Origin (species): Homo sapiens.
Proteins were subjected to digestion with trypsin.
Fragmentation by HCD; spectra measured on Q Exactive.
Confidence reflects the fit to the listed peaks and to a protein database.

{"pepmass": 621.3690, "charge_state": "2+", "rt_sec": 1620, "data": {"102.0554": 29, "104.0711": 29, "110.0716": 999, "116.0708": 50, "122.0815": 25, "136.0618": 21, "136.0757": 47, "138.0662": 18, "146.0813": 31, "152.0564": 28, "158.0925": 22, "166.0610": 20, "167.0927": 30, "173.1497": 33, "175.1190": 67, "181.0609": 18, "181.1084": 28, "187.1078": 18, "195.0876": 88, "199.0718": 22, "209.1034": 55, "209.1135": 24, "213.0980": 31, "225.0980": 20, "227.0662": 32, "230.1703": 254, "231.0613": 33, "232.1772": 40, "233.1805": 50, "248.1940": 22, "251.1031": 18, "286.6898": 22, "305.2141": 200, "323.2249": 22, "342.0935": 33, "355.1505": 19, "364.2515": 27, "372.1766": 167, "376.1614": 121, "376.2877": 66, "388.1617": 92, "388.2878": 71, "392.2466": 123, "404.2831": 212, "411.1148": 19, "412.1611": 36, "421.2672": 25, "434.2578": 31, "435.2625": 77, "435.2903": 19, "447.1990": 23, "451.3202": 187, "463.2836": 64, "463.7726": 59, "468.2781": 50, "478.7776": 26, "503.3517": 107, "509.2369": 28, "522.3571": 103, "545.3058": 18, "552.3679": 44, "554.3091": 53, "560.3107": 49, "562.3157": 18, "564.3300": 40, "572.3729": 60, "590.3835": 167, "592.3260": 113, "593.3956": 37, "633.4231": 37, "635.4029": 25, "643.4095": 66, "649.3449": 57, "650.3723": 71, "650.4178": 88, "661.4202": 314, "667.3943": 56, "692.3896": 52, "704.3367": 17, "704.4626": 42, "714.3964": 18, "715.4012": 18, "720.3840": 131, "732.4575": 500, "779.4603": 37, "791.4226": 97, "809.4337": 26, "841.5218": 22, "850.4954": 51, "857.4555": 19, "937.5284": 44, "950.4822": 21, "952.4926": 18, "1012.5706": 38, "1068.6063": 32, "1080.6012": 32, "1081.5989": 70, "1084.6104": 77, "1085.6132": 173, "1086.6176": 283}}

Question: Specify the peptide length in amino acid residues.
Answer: The peptide is 7 residues long.

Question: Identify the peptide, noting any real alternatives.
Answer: (+304.21)-SAEGAAK(+304.21) [almost certain, 99%]

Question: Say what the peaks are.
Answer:
y1	451.32
y2	522.36
y3	593.40
y4	650.42
y5	779.46
y6	850.50
b1	392.25
b2	463.28
b3	592.33
b4	649.34
b5	720.38
b6	791.42
a1	364.25
a2	435.29
a3	564.33
a5	692.39
imm. E	102.06
tag ion	305.21

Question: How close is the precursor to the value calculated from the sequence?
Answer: Compared with the calculated m/z (621.3709), the error amounts to -3.1 ppm.

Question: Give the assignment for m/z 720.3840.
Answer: The peak at m/z 720.3840 is the ion b5, which here means the first 5 residues (SAEGA), charge 1+.

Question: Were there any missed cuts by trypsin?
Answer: Missed cleavages: none.